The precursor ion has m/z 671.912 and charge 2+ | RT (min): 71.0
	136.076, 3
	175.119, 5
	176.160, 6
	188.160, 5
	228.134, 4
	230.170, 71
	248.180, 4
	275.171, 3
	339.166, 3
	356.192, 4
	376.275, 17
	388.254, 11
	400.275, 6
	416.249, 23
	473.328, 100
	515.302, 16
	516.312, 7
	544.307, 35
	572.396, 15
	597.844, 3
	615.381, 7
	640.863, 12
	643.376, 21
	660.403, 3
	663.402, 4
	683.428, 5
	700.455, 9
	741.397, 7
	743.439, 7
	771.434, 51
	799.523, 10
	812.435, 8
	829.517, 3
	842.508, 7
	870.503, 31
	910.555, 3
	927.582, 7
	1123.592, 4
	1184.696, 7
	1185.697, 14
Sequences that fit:
1. (tmt)-WQVQVPK(tmt) | probable
Chemical formula: C58[13C]8H105N13[15N]2O14
Intensity explained: 80%
Bonds covered: 6 of 6
Protein: Cubilin homolog (Cubn, Q9W332)
Location: 2544-2550
Neutral mass: 1341.809 Da
Explained peaks:
int QV	228.13
tag ion	230.17
int QVQ	356.19
y1+	376.28
a1+	388.25
b1+	416.25
y2+	473.33
a2+	516.31
b2+	544.31
y3+	572.40
a3+	615.38
b3+	643.38
precursor-NH3++	663.40
y4-NH3+	683.43
y4+	700.46
a4+	743.44
b4+	771.43
y5+	799.52
a5+	842.51
b5+	870.50
y6-NH3+	910.56
y6+	927.58

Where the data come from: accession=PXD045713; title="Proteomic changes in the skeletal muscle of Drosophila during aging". organism=Drosophila melanogaster. Recorded for this sample: run type: fraction series; strain: w1118; material: thorax (skeletal muscle), male; mixed conditions: age 1 week and 8 weeks; fraction: 8. Protease for the digest: trypsin. Acquisition: HCD on Orbitrap Fusion.